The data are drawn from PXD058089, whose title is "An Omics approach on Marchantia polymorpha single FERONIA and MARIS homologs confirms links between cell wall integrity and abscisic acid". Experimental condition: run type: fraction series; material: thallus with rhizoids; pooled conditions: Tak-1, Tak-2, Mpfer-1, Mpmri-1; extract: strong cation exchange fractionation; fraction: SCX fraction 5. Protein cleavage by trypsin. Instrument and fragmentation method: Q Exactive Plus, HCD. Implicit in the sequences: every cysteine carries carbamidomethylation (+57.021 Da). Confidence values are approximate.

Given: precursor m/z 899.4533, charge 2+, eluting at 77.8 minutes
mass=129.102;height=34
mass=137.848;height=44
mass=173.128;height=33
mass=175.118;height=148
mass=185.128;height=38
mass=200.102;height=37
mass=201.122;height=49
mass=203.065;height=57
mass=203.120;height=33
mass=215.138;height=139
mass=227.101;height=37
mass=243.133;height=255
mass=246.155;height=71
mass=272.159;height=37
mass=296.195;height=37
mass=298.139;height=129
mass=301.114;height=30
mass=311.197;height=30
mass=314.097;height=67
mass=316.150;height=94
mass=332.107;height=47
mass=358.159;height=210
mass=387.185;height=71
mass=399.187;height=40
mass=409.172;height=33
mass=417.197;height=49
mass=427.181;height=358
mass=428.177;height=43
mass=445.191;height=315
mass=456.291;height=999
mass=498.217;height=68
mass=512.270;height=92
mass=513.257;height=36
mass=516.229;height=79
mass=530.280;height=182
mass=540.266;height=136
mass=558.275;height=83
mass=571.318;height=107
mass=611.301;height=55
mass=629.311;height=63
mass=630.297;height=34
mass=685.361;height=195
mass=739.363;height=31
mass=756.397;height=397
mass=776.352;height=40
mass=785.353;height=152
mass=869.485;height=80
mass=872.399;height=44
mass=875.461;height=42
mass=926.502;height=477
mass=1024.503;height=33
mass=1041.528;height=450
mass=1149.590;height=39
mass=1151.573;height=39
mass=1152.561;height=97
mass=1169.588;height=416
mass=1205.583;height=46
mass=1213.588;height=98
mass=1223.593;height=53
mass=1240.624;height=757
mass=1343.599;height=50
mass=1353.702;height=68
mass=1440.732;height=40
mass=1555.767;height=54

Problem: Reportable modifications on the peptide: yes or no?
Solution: None.

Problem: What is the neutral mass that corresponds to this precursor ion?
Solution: The m/z less the proton mass (1.00728), all multiplied by 2, is 1796.892 Da.

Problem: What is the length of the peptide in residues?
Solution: Number of residues: 17.

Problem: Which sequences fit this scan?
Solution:
  LEDSIAQDGLANDPLAR	99%

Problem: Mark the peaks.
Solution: y1 175.118, y2 246.155, y4 456.291, y5 571.318, y6 685.361, y7 756.397, y8 869.485, y9 926.502, y10 1041.528, y11 1169.588, y12 1240.624, y13 1353.702, y14 1440.732, y15 1555.767, b2 243.133, b3 358.159, b4 445.191, b5 558.275, b6 629.311, b8 872.399, y11-H2O 1151.573, y11-NH3 1152.561, y12-NH3 1223.593, b4-H2O 427.181, b5-H2O 540.266, b6-H2O 611.301, b7-H2O 739.363, a2 215.138, a4 417.197, a5 530.280, int SI-CO 173.128, int IA 185.128, int AQ 200.102, int SI 201.122, int DS 203.065, int SIA 272.159, int DSI-H2O 298.139, int QDG 301.114, int EDS-H2O 314.097, int DSI 316.150, int EDS 332.107, int DSIA 387.185